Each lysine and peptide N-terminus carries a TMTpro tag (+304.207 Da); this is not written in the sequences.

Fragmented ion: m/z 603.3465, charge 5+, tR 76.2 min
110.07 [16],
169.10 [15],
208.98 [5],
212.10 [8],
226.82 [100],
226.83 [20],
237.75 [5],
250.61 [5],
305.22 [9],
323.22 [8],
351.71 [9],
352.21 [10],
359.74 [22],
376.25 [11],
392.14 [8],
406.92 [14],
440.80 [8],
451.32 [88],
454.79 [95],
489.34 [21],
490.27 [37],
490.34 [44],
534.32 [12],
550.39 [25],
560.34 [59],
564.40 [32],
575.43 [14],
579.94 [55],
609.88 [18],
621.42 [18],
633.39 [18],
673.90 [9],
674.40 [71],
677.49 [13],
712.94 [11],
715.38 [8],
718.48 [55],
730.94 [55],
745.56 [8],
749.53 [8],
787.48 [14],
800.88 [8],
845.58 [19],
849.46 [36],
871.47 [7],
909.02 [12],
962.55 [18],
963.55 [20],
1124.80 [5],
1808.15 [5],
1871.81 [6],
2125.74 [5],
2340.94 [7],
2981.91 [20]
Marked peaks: [(451.32, "y(1) +K"), (550.39, "y(2) +V"), (621.42, "y(3) +A"), (718.48, "y(4) +P"), (359.74, "y(4)++"), (454.79, "b(3)++ +GNK"), (560.34, "b(5)++ +PN"), (609.88, "b(6)++ +V"), (674.40, "b(7)++ +E"), (730.94, "b(8)++ +L"), (787.48, "b(9)++ +I"), (909.02, "b(11)++ +QD"), (169.10, "PA internal"), (212.10, "PN internal"), (305.22, "whole tag")]
Top hit: GNKPNVELIQDMM[+15.9949]VTPAVK
Posterior probability: 0.50
Not ruled out: GNKPNVELIQDM[+15.9949]MVTPAVK - 0.45
Species: Bdellovibrio bacteriovorus
Observed mass: 3011.696 Da
Probable second peptide in the scan: TQVSELPAIIK (3+, m/z 603.05): b(2) 534.32, y(2) 564.40, b(3) 633.39, y(3) 677.49, y(5) 845.58, b(5) 849.46, b(6) 962.55

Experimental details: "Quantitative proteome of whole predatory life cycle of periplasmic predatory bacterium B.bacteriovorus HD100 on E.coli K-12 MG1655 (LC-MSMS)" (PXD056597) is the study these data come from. Sample organism: Bdellovibrio bacteriovorus HD100. Recorded for this sample: strain: HD100 and K-12 MG1655; material: cell pellet; genotype: wild type; medium: Ca/HEPES buffer. Digestion of the proteins employed trypsin. Instrument | Orbitrap Fusion Lumos.